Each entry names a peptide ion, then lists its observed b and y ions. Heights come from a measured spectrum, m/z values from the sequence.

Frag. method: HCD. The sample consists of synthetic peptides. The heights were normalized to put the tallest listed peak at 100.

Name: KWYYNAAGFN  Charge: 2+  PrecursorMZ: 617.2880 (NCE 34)
<peaks>
133.061|100 (y1)
280.129|20 (y2)
315.182|3 (b2)
337.151|4 (y3)
378.179|4 (b5^2)
408.188|6 (y4)
413.698|5 (b6^2)
478.245|8 (b3)
641.308|7 (b4)
755.351|9 (b5)
826.388|16 (b6)
897.425|6 (b7)
954.447|22 (b8)
1101.515|5 (b9)
</peaks>

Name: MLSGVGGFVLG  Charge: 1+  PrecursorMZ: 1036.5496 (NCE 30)
<peaks>
189.123|11 (y2)
245.132|27 (b2)
288.192|7 (y3)
332.164|13 (b3)
389.185|38 (b4)
488.254|58 (b5)
545.275|18 (b6)
602.297|36 (b7)
705.393|4 (y8)
749.365|100 (b8)
792.425|8 (y9)
848.433|52 (b9)
961.518|11 (b10)
</peaks>

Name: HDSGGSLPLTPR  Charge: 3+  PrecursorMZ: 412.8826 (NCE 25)
<peaks>
175.119|2 (y1)
253.093|9 (b2)
272.172|5 (y2)
292.182|83 (y5^2)
340.125|1 (b3)
373.219|24 (y3)
397.147|1 (b4)
454.168|6 (b5)
486.303|24 (y4)
541.200|60 (b6)
583.356|100 (y5)
654.284|24 (b7)
</peaks>

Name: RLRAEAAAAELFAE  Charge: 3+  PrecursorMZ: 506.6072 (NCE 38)
<peaks>
148.060|20 (y1)
219.098|13 (y2)
313.690|2 (b5^2)
384.727|2 (b7^2)
420.246|7 (b8^2)
455.764|12 (b9^2)
520.286|100 (b10^2)
576.828|33 (b11^2)
650.362|8 (b12^2)
910.522|1 (b9)
1039.564|4 (b10)
1152.648|1 (b11)
</peaks>

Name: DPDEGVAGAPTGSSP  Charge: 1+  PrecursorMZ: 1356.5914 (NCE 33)
<peaks>
116.071|4 (y1)
203.103|4 (y2)
213.087|18 (b2)
328.114|11 (b3)
347.156|2 (y4)
448.204|8 (y5)
457.157|11 (b4)
514.178|33 (b5)
545.257|100 (y6)
613.246|39 (b6)
616.294|13 (y7)
673.315|3 (y8)
684.284|21 (b7)
741.305|27 (b8)
744.352|4 (y9)
812.342|45 (b9)
900.442|1 (y11)
1010.443|1 (b11)
</peaks>

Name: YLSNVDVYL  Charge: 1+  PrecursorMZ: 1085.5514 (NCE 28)
<peaks>
277.155|27 (b2)
295.165|26 (y2)
478.230|48 (b4)
577.298|84 (b5)
692.325|100 (b6)
791.393|85 (b7)
954.457|26 (b8)
</peaks>

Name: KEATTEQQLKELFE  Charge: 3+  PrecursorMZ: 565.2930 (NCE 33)
<peaks>
148.060|100 (y1)
258.145|8 (b2)
295.129|34 (y2)
329.182|9 (b3)
330.664|2 (b6^2)
394.693|4 (b7^2)
408.213|2 (y3)
430.230|7 (b4)
458.722|4 (b8^2)
531.277|10 (b5)
579.312|4 (b10^2)
582.301|2 (y9^2)
643.833|41 (b11^2)
660.320|20 (b6)
665.350|15 (y5)
683.348|3 (y11^2)
700.375|29 (b12^2)
773.909|7 (b13^2)
778.435|11 (y6)
788.378|9 (b7)
906.493|4 (y7)
916.437|11 (b8)
1029.521|14 (b9)
</peaks>

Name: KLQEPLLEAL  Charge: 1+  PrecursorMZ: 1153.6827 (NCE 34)
<peaks>
132.102|3 (y1)
203.139|8 (y2)
242.186|12 (b2)
332.182|5 (y3)
370.245|35 (b3)
445.266|11 (y4)
499.287|87 (b4)
558.350|2 (y5)
596.340|13 (b5)
655.403|100 (y6)
709.424|44 (b6)
784.445|8 (y7)
822.508|66 (b7)
912.504|4 (y8)
951.551|54 (b8)
1022.588|32 (b9)
</peaks>